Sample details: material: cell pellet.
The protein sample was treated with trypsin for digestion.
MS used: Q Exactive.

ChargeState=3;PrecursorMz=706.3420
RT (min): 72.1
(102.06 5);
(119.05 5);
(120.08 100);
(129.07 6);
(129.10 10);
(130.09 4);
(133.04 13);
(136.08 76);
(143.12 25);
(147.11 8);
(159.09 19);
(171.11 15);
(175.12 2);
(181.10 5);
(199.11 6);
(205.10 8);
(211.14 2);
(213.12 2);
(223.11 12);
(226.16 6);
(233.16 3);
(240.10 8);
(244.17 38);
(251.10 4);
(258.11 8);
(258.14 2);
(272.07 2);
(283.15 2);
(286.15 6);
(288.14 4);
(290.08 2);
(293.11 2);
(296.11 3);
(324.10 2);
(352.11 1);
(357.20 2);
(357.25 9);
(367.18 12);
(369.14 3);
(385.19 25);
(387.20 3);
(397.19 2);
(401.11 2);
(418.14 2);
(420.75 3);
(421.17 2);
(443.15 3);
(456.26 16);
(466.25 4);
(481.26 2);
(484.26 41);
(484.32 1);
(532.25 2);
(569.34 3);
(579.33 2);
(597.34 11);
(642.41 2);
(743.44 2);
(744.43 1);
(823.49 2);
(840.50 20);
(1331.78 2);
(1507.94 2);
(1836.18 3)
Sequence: GLSYEQEC(+57.02)YFPTWVIPK - very high, 99%
Precursor mass error: +3.1 ppm
Intensity explained: 87%
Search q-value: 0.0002
Protein match: Putative peptidase (ygeY, A0A0B7GUD4)
Location: 326-342
Measured neutral mass: 2116.004 Da
Peak identities:
147.11 → y1
244.17 → y2
357.25 → y3
642.41 → y5
743.44 → y6
840.50 → y7
420.75 → y7^2+
171.11 → b2
258.14 → b3
129.10 → y1-H2O
130.09 → y1-NH3
226.16 → y2-H2O
532.25 → b5-H2O
143.12 → a2
181.10 → PT-H2O internal
199.11 → PT internal
211.14 → IP internal
223.11 → SY-CO internal
240.10 → EQ-H2O internal
251.10 → SY internal
258.11 → EQ internal
272.07 → EC(+57.02)-H2O internal
286.15 → WV internal
288.14 → TW internal
290.08 → EC(+57.02) internal
293.11 → YE internal
296.11 → C(+57.02)Y-CO internal
324.10 → C(+57.02)Y internal
367.18 → PTW-H2O internal
385.19 → PTW internal
387.20 → TWV internal
418.14 → QEC(+57.02) internal
421.17 → YEQ internal
484.26 → PTWV internal
597.34 → PTWVI internal
102.06 → Imm-E
120.08 → Imm-F
133.04 → Imm-C(cam)
136.08 → Imm-Y
159.09 → Imm-W